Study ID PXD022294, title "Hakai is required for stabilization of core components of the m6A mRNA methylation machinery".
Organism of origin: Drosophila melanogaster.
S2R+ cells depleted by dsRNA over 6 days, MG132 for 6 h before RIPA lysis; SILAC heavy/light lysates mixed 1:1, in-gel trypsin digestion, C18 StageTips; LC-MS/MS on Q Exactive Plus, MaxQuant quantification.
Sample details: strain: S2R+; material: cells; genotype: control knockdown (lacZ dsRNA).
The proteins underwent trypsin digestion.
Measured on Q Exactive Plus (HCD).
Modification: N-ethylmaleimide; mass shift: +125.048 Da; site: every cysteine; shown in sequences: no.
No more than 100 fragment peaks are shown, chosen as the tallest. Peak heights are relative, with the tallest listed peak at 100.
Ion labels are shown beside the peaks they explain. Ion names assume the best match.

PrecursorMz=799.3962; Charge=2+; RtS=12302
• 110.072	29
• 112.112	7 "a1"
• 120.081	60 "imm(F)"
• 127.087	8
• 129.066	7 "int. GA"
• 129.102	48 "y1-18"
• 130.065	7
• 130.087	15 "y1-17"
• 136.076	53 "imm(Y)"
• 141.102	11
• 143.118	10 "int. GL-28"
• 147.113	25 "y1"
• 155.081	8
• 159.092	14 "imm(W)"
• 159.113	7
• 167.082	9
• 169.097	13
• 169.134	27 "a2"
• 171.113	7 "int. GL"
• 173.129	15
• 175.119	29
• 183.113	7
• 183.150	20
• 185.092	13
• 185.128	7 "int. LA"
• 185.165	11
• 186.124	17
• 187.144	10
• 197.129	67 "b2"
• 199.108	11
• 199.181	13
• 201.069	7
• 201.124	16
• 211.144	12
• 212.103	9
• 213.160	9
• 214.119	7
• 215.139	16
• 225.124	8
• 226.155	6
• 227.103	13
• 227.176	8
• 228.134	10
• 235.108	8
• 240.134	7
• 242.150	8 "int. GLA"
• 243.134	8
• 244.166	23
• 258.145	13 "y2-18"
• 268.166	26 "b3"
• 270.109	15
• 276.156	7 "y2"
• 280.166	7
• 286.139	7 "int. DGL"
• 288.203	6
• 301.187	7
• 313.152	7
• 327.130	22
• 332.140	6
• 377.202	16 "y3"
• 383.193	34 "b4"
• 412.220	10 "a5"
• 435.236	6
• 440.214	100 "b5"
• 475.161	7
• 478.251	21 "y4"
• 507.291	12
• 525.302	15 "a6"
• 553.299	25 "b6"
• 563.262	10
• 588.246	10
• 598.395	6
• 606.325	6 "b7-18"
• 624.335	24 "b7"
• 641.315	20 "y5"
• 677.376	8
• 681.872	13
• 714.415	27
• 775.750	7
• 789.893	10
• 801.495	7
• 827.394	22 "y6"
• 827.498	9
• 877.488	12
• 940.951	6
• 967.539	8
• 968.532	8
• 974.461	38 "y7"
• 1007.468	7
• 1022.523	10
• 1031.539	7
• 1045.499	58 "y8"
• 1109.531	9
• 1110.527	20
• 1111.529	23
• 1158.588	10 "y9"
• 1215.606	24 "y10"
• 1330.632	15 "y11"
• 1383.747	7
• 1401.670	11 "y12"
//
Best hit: [+26.0157]-IGADGLAFWYTTEK, very likely
PTMs: an acetaldehyde adduct on the N-terminus
Precursor mass error: -2.9 ppm
Matched intensity: 54%
Bonds covered: 12 of 13
Protein: Ergic53, isoform A (ergic53, Q9V3A8)
Neutral mass: 1596.778 Da
Order not shown by the fragments: I1-G2